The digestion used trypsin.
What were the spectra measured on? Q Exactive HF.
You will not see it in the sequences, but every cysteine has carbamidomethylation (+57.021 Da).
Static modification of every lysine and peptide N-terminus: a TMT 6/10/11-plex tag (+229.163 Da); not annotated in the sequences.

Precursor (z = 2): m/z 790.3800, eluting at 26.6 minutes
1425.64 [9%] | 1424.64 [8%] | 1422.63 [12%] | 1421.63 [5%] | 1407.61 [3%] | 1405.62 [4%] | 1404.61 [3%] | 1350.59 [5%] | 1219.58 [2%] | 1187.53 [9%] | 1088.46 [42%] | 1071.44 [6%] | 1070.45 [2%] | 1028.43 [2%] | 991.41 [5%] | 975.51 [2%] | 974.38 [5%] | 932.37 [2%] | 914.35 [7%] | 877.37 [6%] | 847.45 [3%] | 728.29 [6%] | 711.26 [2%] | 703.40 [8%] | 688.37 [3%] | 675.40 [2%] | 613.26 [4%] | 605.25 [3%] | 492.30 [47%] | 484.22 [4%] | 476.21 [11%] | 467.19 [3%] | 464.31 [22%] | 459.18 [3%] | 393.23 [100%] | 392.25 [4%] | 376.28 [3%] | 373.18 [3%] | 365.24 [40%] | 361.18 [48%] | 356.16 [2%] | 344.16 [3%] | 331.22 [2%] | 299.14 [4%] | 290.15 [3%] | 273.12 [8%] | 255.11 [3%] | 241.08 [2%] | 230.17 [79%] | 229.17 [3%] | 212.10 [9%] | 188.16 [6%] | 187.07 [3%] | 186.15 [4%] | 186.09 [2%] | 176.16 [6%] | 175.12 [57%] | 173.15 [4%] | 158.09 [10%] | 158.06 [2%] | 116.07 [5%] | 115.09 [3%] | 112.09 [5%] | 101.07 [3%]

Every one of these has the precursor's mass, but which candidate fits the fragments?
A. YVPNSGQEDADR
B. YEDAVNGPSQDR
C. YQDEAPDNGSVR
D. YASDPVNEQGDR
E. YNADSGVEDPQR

Answer: A

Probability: 90%
Identified fragments:
101.07: Q immonium
112.09: R-NH3 immonium
158.09: y1-NH3
175.12: y1
186.09: internal GQ
187.07: internal DA
212.10: internal PN
230.17: cleaved tag
273.12: y2-NH3
290.15: y2
299.14: internal PNS
344.16: y3-NH3
356.16: internal PNSG
361.18: y3
365.24: a1
393.23: b1
459.18: y4-NH3
464.31: a2
476.21: y4
484.22: internal PNSGQ
492.30: b2
605.25: y5
613.26: internal PNSGQE
675.40: a4
703.40: b4
847.45: b6
877.37: y8
974.38: y9-NH3
975.51: b7
991.41: y9
1070.45: y10-H2O
1071.44: y10-NH3
1088.46: y10
1187.53: y11
1219.58: b9